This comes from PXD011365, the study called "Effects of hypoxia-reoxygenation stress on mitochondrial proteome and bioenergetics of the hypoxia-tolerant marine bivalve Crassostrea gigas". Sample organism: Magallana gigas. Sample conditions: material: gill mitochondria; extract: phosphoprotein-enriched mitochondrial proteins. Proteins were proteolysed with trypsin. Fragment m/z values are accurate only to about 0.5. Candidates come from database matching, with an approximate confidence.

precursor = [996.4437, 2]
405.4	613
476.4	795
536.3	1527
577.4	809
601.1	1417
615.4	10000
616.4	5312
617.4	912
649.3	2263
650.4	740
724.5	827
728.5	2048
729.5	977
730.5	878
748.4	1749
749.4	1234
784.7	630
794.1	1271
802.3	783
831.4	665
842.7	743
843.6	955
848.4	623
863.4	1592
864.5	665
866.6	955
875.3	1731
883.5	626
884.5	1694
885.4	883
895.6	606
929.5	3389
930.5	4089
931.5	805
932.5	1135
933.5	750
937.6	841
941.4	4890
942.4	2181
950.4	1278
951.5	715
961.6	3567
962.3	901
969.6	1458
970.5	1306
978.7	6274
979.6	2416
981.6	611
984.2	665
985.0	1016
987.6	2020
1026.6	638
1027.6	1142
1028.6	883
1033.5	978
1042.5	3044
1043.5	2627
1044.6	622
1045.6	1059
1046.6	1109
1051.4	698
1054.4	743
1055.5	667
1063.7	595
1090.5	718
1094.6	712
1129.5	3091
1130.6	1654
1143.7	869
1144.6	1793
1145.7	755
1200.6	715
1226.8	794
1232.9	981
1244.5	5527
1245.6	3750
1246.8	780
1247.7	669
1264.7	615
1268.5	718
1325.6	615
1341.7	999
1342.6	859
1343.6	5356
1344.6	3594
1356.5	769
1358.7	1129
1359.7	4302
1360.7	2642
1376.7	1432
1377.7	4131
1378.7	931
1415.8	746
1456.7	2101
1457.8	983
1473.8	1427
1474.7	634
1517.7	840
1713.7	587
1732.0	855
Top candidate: DGAEYIVDSTGC(+57.02)FTTLDK
Probability correct: 0.99
Modifications: carbamidomethylation on C12 | Formula: C85H130N20O33S | Mass error: -5.1 ppm | Explained intensity: 38% | Cleavages seen: 10 of 17 | Precursor neutral mass: 1990.873 Da
Peak annotations: y(4) (476.4); y(5) (577.4); y(6) (724.5); y(7) (884.5); y(8) (941.4); y(9) (1042.5); y(10) (1129.5); y(11) (1244.5); y(12) (1343.6); y(13) (1456.7); b(5) (536.3); b(6) (649.3); b(7) (748.4); b(8) (863.4); b(9) (950.4); b(10) (1051.4); b(12) (1268.5); b(13) (1415.8); y(12)-H2O (1325.6); b(9)-H2O (932.5); b(10)-H2O (1033.5); b(11)-H2O (1090.5); b(16)-NH3 (1713.7); parent-H2O++ (987.6); b(6) iso1 (650.4); b(8) iso1 (864.5); y(7) iso1 (885.4); b(9)-H2O iso1 (933.5); y(8) iso1 (942.4); b(9) iso1 (951.5); y(10) iso1 (1130.6); y(11) iso1 (1245.6); y(12) iso1 (1344.6); y(13) iso1 (1457.8)